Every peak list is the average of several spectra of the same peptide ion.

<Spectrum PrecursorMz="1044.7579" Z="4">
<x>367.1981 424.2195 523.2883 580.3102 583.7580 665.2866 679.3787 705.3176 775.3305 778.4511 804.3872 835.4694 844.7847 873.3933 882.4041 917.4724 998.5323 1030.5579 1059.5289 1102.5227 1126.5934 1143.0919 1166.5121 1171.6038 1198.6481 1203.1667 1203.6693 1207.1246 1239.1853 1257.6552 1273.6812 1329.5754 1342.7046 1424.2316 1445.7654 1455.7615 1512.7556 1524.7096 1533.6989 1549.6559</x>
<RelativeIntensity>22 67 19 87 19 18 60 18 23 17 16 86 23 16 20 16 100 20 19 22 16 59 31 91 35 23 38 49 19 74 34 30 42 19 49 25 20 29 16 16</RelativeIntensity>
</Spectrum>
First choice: TASSGDYNKNQYYGITAGPAYRINDWASIYGVVGVGYGK, 90%
Elemental formula: C189H275N49O59
Theoretical neutral mass: 4175.0025 Da
Explained intensity: 73%
Taxon: Escherichia coli
What each peak is:
367.1981  y3
424.2195  y4
523.2883  y5
580.3102  y6
583.7580  b11++
665.2866  b12++
679.3787  y7
775.3305  b14++
778.4511  y8
835.4694  y9
873.3933  b16-H2O++
882.4041  b16++
998.5323  y10
1143.0919  y21++
1166.5121  b11
1171.6038  y22++
1198.6481  y12
1207.1246  y23++
1257.6552  y24++
1329.5754  b12
1342.7046  y26++
1424.2316  y27++
1455.7615  y14
1549.6559  b14

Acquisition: The sample comes from Escherichia coli. Fragmentation used: HCD.